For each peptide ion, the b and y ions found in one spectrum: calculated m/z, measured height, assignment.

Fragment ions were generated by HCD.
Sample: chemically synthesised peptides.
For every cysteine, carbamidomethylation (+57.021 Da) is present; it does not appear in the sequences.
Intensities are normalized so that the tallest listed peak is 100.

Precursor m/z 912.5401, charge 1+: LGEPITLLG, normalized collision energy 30
171.1128:32 b2; 189.1234:23 y2; 300.1554:62 b3; 397.2082:70 b4;
510.2922:42 b5; 611.3399:91 b6; 613.3920:59 y6; 724.4240:100 b7;
837.5081:20 b8

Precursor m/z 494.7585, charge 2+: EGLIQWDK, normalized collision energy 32
147.1128:38 y1; 187.0713:28 b2; 262.1397:48 y2; 300.1554:18 b3;
345.1845:10 y5^2; 401.7265:1 y6^2; 413.2395:2 b4; 448.2191:94 y3;
576.2776:100 y4; 689.3617:65 y5; 802.4457:10 y6; 859.4672:10 y7

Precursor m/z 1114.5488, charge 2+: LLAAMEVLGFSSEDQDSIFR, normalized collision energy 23
175.1190:11 y1; 322.1874:21 y2; 369.2496:5 b4; 435.2714:5 y3;
500.2901:5 b5; 522.3035:11 y4; 629.3327:21 b6; 637.3304:11 y5;
728.4011:79 b7; 765.3890:11 y6; 841.4852:74 b8; 880.4159:21 y7;
898.5067:32 b9; 1001.4648:11 y18^2; 1009.4585:16 y8; 1045.5751:47 b10;
1096.4906:53 y9; 1132.6071:21 b11; 1183.5226:84 y10; 1330.5909:42 y11;
1387.6124:100 y12; 1500.6965:37 y13; 1599.7649:5 y14